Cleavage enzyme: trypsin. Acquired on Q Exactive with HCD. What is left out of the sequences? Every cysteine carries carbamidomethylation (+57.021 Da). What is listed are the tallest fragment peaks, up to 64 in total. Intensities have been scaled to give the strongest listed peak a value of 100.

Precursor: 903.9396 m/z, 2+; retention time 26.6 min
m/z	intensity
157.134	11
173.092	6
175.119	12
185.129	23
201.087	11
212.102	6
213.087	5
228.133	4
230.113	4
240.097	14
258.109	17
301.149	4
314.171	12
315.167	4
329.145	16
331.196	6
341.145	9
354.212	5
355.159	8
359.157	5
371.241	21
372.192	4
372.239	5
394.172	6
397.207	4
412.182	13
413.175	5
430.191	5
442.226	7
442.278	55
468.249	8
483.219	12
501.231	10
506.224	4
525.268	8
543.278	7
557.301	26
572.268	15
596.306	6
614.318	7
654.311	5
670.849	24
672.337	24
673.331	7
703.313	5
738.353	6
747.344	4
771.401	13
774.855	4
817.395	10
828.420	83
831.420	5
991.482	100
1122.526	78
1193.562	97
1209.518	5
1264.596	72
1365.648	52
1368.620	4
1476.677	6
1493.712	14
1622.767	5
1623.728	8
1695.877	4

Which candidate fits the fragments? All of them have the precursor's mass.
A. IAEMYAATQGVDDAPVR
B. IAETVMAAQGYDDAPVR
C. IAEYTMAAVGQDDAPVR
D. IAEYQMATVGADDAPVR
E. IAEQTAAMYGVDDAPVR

E
Matched b and y ion counts: 12 for A, 10 for B, 10 for C, 10 for D and 18 for E.

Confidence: 99%
Marked peaks: 157.134 is a(2), 173.092 is internal-TA, 175.119 is y(1), 185.129 is b(2), 201.087 is internal-AE, 212.102 is internal-QT-H2O, 230.113 is internal-QT, 240.097 is internal-EQ-H2O, 258.109 is internal-EQ, 301.149 is internal-QTA, 314.171 is b(3), 329.145 is internal-AEQ, 341.145 is internal-EQT-H2O, 354.212 is y(3)-NH3, 359.157 is internal-EQT, 371.241 is y(3), 430.191 is internal-AEQT, 442.226 is b(4), 442.278 is y(4), 525.268 is b(5)-H2O, 543.278 is b(5), 557.301 is y(5), 596.306 is b(6)-H2O, 614.318 is b(6), 672.337 is y(6), 738.353 is y(14)-H2O^2+, 771.401 is y(7), 828.420 is y(8), 991.482 is y(9), 1122.526 is y(10), 1193.562 is y(11), 1264.596 is y(12), 1365.648 is y(13), 1476.677 is y(14)-NH3, 1493.712 is y(14)